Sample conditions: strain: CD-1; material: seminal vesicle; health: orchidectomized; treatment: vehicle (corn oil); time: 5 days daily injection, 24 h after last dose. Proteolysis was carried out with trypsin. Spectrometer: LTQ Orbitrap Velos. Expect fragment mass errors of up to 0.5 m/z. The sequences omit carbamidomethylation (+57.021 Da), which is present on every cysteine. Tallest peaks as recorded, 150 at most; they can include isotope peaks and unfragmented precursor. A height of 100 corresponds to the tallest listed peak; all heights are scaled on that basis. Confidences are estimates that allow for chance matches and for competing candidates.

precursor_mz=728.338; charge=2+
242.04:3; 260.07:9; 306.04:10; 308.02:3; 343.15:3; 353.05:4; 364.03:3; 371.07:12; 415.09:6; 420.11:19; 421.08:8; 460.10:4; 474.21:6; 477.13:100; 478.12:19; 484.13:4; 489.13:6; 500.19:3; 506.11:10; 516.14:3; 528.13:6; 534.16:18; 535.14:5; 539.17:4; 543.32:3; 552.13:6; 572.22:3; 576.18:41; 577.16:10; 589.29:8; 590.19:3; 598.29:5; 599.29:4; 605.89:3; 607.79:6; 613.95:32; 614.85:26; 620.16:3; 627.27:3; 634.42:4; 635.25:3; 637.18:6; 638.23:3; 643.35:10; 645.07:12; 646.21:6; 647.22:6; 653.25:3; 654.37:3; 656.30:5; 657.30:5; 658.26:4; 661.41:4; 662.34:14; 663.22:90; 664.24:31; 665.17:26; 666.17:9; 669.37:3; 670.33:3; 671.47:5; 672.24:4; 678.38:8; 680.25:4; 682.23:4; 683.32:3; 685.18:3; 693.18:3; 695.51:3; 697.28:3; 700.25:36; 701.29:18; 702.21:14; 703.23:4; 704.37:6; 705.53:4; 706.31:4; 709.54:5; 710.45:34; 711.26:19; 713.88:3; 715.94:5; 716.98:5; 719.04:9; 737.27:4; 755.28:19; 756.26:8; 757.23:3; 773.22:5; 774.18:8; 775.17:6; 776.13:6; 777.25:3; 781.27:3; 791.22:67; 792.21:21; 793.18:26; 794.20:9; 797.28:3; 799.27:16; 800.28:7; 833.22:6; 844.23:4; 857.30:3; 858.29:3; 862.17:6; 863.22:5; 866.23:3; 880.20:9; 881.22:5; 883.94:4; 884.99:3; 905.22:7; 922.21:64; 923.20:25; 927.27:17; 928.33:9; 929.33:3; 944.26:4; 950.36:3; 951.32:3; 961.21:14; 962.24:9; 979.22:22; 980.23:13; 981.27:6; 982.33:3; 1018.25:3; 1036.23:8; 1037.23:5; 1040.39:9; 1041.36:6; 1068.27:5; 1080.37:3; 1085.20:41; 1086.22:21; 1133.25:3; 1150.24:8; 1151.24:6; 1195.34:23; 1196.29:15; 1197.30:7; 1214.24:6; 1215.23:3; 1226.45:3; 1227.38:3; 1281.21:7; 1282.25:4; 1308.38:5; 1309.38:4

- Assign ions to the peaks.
  b3+ 242.04
y2+ 306.04
a4+ 343.15
b4-H2O+ 353.05
b4+ 371.07
y3+ 420.11
y3+ 13C 421.08
y4-NH3+ 460.10
y4+ 477.13
y4+ 13C 478.12
a5+ 506.11
b5-H2O+ 516.14
b5+ 534.16
b5+ 13C 535.14
y5+ 576.18
y5+ 13C 577.16
y11++ 643.35
y6+ 663.22
y6+ 13C 664.24
precursor-H2O++ 719.04
y7-H2O+ 773.22
y7+ 791.22
y7+ 13C 792.21
b7+ 793.18
b7+ 13C 794.20
b8+ 880.20
b8+ 13C 881.22
y8+ 922.21
y8+ 13C 923.20
b9+ 979.22
b9+ 13C 980.23
y9+ 1085.20
y9+ 13C 1086.22

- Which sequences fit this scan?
  1. LGAEYMQSVGNMR, 0.99